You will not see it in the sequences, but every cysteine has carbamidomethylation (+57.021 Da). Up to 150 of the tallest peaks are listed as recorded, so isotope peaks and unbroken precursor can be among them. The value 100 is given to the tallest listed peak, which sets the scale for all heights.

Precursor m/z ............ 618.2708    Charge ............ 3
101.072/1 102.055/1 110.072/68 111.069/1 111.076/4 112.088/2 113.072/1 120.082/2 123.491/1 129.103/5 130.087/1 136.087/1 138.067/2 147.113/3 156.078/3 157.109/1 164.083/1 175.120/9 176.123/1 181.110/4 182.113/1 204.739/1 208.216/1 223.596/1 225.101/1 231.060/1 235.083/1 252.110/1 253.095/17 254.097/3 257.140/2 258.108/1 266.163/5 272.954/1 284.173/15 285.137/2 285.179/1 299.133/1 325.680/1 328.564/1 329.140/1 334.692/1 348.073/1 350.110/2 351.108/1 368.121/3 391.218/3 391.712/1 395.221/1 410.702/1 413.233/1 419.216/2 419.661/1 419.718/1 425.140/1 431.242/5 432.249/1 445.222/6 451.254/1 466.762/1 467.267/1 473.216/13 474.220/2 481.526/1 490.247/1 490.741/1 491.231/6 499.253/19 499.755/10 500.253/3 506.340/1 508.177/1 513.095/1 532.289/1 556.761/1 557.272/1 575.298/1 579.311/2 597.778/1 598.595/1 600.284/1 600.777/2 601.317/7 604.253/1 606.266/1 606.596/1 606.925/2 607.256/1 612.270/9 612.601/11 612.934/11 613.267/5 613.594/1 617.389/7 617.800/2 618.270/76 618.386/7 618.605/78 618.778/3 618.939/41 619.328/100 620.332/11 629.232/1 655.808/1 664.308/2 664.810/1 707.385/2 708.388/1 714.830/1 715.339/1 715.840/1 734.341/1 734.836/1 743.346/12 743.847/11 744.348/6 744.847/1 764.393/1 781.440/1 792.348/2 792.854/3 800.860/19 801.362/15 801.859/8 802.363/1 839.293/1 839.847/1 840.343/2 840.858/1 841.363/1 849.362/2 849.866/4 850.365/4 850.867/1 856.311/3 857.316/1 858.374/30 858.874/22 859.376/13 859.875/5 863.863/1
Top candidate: HDDGTQSDSENAGAHRR [firm]
PTMs: none
Calculated monoisotopic mass: 1851.7844 Da
Precursor mass error: +3.3 ppm
Bond coverage: 11 of 16
Organism: Homo sapiens
Observed mass: 1851.791 Da
Peak labels: 618.605 parent³⁺+i | 618.270 parent³⁺ | 110.072 H immonium | 618.939 parent³⁺+2i | 858.374 y16²⁺ | 858.874 y16²⁺+i | 800.860 y15²⁺ | 499.253 y9²⁺ | 253.095 b2 | 801.362 y15²⁺+i | 859.376 y16²⁺+2i | 743.346 y14²⁺ | 612.601 parent-NH3³⁺ | 612.934 parent-NH3³⁺+i | 743.847 y14²⁺+i | 499.755 y9²⁺+i | 612.270 parent-H2O³⁺ | 175.120 y1 | 801.859 y15²⁺+2i | 744.348 y14²⁺+2i | 613.267 parent-NH3³⁺+2i | 859.875 y16²⁺+3i | 849.866 y16-NH3²⁺ | 850.365 y16-NH3²⁺+i | 111.076 H immonium+i | 368.121 b3 | 391.218 y7²⁺ | 500.253 y9²⁺+2i | 856.311 b8 | 792.854 y15-NH3²⁺+i | 254.097 b2+i | 792.348 y15-NH3²⁺ | 849.362 y16-H2O²⁺ | 112.088 R-NH3 immonium | 579.311 y5-NH3 | 664.308 y12²⁺ | 840.343 b16²⁺+i | 350.110 b3-H2O | 734.836 y14-NH3²⁺ | 850.867 y16-NH3²⁺+2i | 600.284 y11²⁺ | 714.830 y13²⁺ | 490.247 y9-H2O²⁺ | 235.083 b2-H2O | 839.847 b16²⁺ | 802.363 y15²⁺+3i | 556.761 y10²⁺ | 734.341 y14-H2O²⁺ | 101.072 Q immonium | 744.847 y14²⁺+3i | 490.741 y9-NH3²⁺ | 764.393 y7-NH3 | 664.810 y12²⁺+i | 451.254 y3-NH3 | 857.316 b8+i | 425.140 b4 | 508.177 b5-H2O | 325.680 y6-NH3²⁺ | 629.232 b12²⁺ | 225.101 a2 | 102.055 E immonium | 176.123 y1+i | 157.109 y1-H2O | 231.060 int. DD

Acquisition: Sample origin: Homo sapiens. Digested with trypsin. The spectra were recorded with HCD fragmentation.